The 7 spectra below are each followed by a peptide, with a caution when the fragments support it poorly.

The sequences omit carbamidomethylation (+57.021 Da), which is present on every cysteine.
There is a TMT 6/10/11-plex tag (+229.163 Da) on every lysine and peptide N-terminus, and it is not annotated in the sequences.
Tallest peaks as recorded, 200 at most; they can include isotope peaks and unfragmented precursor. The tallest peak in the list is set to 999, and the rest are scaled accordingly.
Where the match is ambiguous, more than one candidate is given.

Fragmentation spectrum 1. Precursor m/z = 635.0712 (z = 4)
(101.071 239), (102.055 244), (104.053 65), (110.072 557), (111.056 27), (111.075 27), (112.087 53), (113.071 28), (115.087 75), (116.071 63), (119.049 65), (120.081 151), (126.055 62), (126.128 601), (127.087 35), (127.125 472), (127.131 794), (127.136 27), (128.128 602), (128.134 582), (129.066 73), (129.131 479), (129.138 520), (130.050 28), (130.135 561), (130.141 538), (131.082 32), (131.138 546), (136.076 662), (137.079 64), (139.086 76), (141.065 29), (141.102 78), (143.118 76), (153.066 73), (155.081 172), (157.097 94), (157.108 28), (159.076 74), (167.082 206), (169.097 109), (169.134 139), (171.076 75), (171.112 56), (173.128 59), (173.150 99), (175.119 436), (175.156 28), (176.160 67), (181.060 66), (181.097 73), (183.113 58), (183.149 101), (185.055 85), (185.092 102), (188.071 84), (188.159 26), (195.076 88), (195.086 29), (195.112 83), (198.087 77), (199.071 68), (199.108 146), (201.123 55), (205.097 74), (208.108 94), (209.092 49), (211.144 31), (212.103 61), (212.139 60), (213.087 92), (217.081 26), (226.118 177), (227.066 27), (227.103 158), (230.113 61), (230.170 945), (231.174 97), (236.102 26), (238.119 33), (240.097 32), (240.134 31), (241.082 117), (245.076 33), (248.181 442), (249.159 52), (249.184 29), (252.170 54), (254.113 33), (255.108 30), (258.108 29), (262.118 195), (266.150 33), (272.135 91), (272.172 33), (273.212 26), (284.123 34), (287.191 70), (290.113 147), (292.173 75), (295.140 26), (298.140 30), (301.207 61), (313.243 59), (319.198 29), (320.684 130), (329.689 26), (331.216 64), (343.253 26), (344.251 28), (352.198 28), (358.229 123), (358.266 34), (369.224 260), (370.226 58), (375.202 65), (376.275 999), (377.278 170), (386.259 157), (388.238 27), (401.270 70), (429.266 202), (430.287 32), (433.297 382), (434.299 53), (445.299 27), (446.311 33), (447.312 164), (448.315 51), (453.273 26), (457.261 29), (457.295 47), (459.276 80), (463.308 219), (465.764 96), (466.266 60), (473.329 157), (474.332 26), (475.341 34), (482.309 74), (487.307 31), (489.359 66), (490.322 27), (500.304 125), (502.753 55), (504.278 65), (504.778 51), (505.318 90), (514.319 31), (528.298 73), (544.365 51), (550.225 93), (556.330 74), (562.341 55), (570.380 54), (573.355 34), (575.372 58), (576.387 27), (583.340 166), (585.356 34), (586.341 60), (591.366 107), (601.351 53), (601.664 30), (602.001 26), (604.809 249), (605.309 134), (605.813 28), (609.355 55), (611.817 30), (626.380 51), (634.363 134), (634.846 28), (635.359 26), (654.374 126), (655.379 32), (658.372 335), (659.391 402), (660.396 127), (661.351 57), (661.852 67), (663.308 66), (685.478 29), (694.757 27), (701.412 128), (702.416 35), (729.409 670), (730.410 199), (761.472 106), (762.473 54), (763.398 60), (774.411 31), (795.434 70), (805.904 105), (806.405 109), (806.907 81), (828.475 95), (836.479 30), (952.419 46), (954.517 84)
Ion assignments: none made
First choice: unknown

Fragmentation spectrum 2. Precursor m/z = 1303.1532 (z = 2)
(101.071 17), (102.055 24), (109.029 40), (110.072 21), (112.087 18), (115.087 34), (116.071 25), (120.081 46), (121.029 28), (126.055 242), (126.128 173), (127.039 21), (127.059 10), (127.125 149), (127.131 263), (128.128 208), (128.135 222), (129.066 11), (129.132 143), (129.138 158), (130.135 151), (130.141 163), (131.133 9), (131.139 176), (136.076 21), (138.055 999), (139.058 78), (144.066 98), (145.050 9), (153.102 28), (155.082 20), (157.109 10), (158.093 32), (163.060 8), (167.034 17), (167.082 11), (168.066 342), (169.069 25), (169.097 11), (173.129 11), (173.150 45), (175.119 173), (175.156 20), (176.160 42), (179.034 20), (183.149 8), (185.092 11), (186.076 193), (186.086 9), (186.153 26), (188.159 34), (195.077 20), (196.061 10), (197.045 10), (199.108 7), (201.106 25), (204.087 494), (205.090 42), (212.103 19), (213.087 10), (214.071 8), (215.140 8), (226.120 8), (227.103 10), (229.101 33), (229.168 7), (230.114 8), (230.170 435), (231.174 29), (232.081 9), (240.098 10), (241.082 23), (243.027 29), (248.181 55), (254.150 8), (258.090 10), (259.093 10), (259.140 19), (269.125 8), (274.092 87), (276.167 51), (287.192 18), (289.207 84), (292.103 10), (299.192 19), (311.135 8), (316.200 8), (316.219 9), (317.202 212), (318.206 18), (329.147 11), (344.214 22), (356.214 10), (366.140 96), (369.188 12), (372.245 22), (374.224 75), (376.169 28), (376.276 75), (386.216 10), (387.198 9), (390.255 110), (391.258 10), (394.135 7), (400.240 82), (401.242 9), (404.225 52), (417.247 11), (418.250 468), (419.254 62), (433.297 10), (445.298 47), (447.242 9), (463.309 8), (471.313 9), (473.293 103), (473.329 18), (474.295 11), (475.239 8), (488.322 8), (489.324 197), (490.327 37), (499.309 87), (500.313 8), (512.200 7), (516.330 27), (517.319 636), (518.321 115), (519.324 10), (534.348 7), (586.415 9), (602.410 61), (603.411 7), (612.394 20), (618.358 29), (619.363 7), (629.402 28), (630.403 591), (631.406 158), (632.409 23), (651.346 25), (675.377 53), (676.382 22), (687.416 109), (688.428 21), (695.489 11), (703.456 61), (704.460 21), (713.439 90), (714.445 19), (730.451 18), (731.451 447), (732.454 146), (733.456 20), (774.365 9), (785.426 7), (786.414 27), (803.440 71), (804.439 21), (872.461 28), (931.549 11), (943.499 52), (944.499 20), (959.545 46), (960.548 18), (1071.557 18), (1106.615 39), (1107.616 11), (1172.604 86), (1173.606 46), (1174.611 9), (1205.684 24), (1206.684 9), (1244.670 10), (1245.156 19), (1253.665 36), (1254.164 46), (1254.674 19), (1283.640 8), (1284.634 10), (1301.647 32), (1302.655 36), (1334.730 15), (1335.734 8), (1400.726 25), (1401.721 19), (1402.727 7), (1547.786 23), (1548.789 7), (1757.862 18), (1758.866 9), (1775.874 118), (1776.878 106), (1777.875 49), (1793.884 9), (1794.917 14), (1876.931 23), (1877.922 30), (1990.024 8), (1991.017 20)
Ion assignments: none made
First choice: unknown

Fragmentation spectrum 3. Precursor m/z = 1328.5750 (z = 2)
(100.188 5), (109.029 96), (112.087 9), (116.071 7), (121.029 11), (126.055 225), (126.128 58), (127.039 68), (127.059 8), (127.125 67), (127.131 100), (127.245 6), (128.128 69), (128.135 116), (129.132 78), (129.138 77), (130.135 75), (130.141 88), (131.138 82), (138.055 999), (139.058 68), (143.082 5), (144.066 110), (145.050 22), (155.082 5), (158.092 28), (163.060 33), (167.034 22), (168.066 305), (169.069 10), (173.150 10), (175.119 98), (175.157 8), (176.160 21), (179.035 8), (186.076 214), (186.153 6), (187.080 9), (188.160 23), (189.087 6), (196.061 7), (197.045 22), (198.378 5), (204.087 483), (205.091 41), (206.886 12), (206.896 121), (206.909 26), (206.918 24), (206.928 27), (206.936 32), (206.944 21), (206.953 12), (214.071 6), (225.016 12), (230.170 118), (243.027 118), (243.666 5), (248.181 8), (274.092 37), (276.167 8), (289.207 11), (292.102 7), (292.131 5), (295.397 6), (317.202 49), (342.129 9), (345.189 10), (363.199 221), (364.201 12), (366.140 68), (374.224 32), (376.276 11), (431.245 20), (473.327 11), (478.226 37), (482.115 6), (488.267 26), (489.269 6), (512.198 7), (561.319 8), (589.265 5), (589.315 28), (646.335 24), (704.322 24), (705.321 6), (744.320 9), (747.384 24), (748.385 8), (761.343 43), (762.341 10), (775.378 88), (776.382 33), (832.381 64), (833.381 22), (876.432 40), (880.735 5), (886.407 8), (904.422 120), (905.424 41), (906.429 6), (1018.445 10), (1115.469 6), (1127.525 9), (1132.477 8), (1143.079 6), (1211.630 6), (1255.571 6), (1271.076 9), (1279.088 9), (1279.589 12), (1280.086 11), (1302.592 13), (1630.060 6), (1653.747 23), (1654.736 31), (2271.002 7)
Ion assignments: 175.119 = y(1), 276.167 = y(2), 363.199 = y(3), 478.226 = y(4), 704.322 = y(6), 761.343 = y(7), 832.381 = y(8), 1018.445 = y(10), 1132.477 = y(11), 1302.592 = y(13), 317.202 = b(1), 374.224 = b(2), 431.245 = b(3), 488.267 = b(4), 589.315 = b(5), 646.335 = b(6), 775.378 = b(7), 904.422 = b(8), 158.092 = y(1)-NH3, 345.189 = y(3)-H2O, 744.320 = y(7)-NH3, 1115.469 = y(11)-NH3, 1653.747 = y(17)-H3PO4, 886.407 = b(8)-H2O, 1127.525 = b(11)-H3PO4, 1255.571 = b(12)-H3PO4, 289.207 = a(1), 561.319 = a(5), 747.384 = a(7), 876.432 = a(8), 1279.088 = precursor-H3PO4^2, 342.129 = internal-PED, 112.087 = imm R-NH3, 230.170 = whole tag, 126.128 = reporter, 127.125 = reporter, 127.131 = reporter, 128.128 = reporter, 128.135 = reporter, 129.132 = reporter, 129.138 = reporter, 130.135 = reporter, 130.141 = reporter, 131.138 = reporter, 364.201 = y(3) M+1, 489.269 = b(4) M+1, 705.321 = y(6) M+1, 748.385 = a(7) M+1, 762.341 = y(7) M+1, 776.382 = b(7) M+1, 833.381 = y(8) M+1, 905.424 = b(8) M+1, 906.429 = b(8) M+2, 1279.589 = precursor-H3PO4^2 M+1, 1280.086 = precursor-H3PO4^2 M+2, 1654.736 = y(17)-H3PO4 M+1
First choice: SGGGTGEEPGS[Phospho]QGLNGEAGPEDSTR as its M+1 isotope (confidence 0.99)

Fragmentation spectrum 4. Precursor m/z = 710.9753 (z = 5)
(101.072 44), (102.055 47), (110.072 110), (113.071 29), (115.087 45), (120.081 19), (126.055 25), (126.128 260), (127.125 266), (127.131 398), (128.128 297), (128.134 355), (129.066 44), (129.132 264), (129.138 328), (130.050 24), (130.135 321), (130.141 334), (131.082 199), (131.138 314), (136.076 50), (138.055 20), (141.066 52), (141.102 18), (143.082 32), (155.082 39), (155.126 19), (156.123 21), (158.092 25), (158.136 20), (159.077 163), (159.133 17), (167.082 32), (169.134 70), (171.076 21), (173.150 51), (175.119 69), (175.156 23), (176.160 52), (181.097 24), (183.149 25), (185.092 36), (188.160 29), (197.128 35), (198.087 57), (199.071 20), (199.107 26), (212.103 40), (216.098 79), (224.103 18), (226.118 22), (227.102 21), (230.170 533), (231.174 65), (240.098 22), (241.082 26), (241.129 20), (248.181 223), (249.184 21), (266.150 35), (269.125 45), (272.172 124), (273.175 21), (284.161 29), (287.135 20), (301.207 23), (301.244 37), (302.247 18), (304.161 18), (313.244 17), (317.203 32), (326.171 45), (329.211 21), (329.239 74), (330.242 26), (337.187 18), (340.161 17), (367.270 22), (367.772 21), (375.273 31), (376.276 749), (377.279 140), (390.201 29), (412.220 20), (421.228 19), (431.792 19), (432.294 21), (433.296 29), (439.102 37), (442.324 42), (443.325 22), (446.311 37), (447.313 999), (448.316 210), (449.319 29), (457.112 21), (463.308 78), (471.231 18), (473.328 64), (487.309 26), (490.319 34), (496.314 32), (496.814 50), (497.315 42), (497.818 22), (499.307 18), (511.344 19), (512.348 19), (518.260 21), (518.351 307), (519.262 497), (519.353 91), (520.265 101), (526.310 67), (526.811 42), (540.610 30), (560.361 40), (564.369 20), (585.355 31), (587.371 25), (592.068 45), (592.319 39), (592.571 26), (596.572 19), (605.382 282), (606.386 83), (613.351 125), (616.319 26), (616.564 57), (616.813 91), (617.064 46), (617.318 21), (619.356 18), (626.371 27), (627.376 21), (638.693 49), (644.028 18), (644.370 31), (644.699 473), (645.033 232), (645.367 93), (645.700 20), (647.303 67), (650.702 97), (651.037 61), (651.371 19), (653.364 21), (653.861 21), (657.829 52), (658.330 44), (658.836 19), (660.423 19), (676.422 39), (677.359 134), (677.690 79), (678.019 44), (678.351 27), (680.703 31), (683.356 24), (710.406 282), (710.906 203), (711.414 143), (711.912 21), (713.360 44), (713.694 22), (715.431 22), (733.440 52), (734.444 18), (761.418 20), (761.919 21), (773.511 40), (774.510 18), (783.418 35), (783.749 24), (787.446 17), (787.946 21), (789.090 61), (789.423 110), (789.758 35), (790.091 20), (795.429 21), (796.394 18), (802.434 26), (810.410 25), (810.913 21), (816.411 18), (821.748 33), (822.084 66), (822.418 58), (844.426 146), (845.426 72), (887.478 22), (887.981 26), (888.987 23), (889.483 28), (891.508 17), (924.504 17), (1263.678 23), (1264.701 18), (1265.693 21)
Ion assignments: none made
First choice: unknown

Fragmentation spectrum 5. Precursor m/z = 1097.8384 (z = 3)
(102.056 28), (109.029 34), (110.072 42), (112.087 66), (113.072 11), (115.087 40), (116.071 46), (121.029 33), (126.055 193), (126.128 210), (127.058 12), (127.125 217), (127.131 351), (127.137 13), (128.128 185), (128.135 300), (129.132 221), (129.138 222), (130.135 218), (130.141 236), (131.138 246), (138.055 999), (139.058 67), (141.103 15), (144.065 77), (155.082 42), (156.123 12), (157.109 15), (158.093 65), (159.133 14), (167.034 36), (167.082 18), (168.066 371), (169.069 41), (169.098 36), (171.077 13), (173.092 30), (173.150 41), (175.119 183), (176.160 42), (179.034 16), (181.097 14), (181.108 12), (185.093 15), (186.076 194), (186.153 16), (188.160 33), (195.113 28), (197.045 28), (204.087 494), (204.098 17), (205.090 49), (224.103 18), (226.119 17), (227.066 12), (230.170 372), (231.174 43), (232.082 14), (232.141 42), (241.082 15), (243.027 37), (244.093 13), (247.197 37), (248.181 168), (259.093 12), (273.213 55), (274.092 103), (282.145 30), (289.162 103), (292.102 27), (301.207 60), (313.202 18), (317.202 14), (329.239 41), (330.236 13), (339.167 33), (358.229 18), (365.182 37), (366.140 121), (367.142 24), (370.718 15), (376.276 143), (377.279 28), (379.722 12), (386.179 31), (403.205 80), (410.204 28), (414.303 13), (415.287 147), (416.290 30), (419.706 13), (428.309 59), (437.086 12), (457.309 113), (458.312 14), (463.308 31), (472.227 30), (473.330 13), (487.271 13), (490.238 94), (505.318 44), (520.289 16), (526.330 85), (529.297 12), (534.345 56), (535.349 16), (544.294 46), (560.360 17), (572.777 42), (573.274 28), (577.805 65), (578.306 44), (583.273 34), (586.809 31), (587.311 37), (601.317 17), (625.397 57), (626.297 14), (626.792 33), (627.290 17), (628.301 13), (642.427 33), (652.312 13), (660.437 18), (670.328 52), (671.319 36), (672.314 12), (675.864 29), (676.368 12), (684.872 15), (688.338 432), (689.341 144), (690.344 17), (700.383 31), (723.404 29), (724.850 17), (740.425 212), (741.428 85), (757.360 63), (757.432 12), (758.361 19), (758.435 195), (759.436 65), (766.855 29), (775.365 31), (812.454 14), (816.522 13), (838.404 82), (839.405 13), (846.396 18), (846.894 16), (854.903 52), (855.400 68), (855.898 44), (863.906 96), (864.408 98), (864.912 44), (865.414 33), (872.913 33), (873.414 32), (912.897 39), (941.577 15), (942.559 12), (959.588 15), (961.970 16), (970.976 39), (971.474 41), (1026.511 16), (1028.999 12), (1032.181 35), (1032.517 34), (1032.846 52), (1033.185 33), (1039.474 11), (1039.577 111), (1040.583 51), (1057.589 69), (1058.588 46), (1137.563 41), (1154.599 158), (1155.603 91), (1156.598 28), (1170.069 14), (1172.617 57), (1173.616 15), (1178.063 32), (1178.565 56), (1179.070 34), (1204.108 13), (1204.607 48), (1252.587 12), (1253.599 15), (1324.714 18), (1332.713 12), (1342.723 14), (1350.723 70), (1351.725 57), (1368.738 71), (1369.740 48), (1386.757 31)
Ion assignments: none made
First choice: no confident match

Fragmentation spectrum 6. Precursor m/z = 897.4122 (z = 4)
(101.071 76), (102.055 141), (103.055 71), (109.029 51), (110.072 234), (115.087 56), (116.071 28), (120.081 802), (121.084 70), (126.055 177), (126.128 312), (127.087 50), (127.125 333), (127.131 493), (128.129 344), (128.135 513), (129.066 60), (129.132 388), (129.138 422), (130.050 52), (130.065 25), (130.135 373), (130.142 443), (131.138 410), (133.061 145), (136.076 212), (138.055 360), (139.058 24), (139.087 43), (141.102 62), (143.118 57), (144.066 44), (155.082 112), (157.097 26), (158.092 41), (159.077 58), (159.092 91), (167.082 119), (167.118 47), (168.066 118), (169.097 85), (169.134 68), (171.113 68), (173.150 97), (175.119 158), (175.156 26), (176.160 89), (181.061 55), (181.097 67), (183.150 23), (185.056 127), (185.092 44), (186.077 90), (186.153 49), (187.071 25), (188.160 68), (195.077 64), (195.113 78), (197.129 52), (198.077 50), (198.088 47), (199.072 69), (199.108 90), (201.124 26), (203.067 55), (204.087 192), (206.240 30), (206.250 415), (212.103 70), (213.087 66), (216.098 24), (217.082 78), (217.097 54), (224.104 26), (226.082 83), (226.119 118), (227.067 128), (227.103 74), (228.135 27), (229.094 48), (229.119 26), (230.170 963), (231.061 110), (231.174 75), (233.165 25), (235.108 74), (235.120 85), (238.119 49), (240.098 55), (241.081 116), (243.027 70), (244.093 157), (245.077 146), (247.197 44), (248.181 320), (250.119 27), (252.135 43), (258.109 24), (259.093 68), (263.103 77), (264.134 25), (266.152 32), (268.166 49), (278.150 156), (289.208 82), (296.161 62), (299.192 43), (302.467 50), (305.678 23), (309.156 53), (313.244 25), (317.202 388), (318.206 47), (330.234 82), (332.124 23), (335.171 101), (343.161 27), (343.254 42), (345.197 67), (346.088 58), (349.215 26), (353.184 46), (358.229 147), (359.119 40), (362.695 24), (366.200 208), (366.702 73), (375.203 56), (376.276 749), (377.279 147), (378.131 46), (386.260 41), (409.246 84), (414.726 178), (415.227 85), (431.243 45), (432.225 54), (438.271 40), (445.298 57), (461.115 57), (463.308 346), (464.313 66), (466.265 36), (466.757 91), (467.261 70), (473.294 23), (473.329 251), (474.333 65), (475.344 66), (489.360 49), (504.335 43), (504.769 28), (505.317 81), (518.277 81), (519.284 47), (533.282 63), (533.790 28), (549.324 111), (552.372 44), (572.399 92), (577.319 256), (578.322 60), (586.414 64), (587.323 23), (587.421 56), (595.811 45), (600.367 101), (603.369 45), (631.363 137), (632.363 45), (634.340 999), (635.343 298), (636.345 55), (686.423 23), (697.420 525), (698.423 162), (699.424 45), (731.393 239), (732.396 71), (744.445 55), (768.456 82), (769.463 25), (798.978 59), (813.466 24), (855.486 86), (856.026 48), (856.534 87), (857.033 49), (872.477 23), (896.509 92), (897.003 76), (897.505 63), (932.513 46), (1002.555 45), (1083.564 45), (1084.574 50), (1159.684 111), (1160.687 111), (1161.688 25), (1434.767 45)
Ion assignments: none made
First choice: unidentified

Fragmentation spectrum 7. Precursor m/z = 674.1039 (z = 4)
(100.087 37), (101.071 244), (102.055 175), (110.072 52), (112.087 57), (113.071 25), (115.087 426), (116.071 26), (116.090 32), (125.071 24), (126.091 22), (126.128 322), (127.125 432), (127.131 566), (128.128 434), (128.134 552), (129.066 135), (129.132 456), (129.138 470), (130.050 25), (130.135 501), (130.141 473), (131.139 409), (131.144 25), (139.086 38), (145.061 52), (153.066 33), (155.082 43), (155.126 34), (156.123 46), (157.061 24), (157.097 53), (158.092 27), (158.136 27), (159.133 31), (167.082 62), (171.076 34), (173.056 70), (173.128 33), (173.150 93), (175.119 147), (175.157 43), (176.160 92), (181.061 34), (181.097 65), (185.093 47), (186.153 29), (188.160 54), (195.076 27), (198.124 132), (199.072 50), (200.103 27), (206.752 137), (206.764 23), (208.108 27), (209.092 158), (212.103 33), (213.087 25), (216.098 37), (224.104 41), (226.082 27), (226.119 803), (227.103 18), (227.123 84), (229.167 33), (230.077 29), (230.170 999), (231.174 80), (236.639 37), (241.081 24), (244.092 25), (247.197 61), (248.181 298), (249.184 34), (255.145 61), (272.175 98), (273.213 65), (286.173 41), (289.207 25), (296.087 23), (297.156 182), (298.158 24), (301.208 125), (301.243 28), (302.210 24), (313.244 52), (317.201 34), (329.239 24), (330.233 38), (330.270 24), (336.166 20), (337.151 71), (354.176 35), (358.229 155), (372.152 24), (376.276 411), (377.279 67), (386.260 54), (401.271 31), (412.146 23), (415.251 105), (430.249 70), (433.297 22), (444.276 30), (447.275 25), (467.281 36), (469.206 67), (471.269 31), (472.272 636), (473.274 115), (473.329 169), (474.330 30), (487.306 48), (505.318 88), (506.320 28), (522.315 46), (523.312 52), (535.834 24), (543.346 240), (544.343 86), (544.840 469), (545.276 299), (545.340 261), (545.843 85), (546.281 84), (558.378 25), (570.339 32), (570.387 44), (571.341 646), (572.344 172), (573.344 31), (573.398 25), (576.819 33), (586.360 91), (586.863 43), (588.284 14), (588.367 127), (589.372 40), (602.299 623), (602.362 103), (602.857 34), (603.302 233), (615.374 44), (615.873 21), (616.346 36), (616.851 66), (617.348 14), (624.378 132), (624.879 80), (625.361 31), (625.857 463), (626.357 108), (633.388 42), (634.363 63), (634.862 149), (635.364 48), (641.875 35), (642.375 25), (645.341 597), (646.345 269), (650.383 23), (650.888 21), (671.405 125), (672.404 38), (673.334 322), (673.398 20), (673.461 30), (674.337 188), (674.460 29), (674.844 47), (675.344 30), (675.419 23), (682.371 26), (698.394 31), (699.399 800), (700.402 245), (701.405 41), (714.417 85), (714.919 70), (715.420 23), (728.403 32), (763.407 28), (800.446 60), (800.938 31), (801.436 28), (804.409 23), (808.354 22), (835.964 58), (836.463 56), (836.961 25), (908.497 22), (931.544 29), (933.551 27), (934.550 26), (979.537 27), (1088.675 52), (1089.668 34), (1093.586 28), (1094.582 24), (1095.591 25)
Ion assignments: 376.276 = y(1), 505.318 = y(2), 634.363 = y(3), 1088.675 = y(5), 544.840 = y(5)^2, 763.407 = y(9)^2, 358.229 = b(1), 415.251 = b(2), 472.272 = b(3), 571.341 = b(4), 699.399 = b(5), 487.306 = y(2)-H2O, 616.346 = y(3)-H2O, 535.834 = y(5)-H2O^2, 586.360 = y(6)-H3PO4^2, 650.383 = y(7)-H3PO4^2, 714.417 = y(9)-H3PO4^2, 800.446 = y(11)-H3PO4^2, 835.964 = y(12)-H3PO4^2, 682.371 = b(5)-NH3, 330.233 = a(1), 444.276 = a(3), 543.346 = a(4), 671.405 = a(5), 230.077 = internal-GDG, 244.092 = internal-AGD, 297.156 = internal-PQA, 354.176 = internal-QPQ, 372.152 = internal-QAGD, 469.206 = internal-PQAGD, 101.071 = imm Q, 102.055 = imm E, 230.170 = whole tag, 126.128 = reporter, 127.125 = reporter, 127.131 = reporter, 128.128 = reporter, 128.134 = reporter, 129.132 = reporter, 129.138 = reporter, 130.135 = reporter, 130.141 = reporter, 131.139 = reporter, 131.144 = reporter, 231.174 = whole tag M+1, 298.158 = internal-PQA M+1, 377.279 = y(1) M+1, 473.274 = b(3) M+1, 506.320 = y(2) M+1, 544.343 = a(4) M+1, 545.340 = y(5)^2 M+1, 545.843 = y(5)^2 M+2, 572.344 = b(4) M+1, 573.344 = b(4) M+2, 586.863 = y(6)-H3PO4^2 M+1, 617.348 = y(3)-H2O M+1, 635.364 = y(3) M+1, 650.888 = y(7)-H3PO4^2 M+1, 672.404 = a(5) M+1, 673.398 = a(5) M+2, 700.402 = b(5) M+1, 701.405 = b(5) M+2, 714.919 = y(9)-H3PO4^2 M+1, 715.420 = y(9)-H3PO4^2 M+2, 800.938 = y(11)-H3PO4^2 M+1, 801.436 = y(11)-H3PO4^2 M+2, 836.463 = y(12)-H3PO4^2 M+1, 836.961 = y(12)-H3PO4^2 M+2, 1089.668 = y(5) M+1
First choice: QGGVQPQAGDGAQT[Phospho]PKEEK as its M+1 isotope (confidence 0.99)

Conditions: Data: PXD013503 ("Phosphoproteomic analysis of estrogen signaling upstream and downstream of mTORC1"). The material is from Homo sapiens. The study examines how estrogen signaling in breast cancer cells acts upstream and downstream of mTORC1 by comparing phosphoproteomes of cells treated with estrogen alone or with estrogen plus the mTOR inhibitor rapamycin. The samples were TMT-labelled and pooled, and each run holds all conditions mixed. The data come from Q Exactive.